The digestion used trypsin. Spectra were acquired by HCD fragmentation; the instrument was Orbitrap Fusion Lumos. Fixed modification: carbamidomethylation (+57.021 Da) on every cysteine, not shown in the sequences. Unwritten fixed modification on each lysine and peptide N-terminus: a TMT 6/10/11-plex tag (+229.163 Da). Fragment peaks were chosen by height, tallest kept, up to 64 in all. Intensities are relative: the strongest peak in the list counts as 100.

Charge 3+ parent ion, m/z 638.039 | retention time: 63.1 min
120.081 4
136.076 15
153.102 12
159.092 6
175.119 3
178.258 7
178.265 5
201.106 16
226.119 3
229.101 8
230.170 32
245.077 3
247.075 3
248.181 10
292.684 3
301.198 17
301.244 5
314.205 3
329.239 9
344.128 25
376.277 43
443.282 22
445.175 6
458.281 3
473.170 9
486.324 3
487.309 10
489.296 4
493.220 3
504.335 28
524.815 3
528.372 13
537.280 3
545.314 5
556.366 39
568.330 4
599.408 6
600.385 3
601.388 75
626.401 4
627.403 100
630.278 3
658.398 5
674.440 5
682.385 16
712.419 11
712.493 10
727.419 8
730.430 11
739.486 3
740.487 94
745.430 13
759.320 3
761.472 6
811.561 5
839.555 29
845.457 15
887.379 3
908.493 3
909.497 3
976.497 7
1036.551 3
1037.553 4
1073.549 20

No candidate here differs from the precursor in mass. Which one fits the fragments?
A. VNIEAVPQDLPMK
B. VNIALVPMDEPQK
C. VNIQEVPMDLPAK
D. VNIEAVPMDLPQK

The answer is B. Per candidate, the matched b and y ions number 4 for A, 15 for B, 4 for C and 7 for D.

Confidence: 0.99
Fragment assignments: int PM-28 at 201.106; int PQ at 226.119; int PM at 229.101; whole tag at 230.170; int DE at 245.077; int MD at 247.075; y3-17^2 at 292.684; y3^2 at 301.198; a1 at 301.244; b1 at 329.239; int PMD at 344.128; y1 at 376.277; b2 at 443.282; int PMDE at 473.170; y2-18 at 486.324; y2-17 at 487.309; y2 at 504.335; a3 at 528.372; y7^2 at 537.280; b3 at 556.366; a4 at 599.408; y3 at 601.388; b4 at 627.403; y4-18 at 712.419; a5 at 712.493; y4 at 730.430; b5 at 740.487; a6 at 811.561; b6 at 839.555; y5 at 845.457; y6 at 976.497; y7 at 1073.549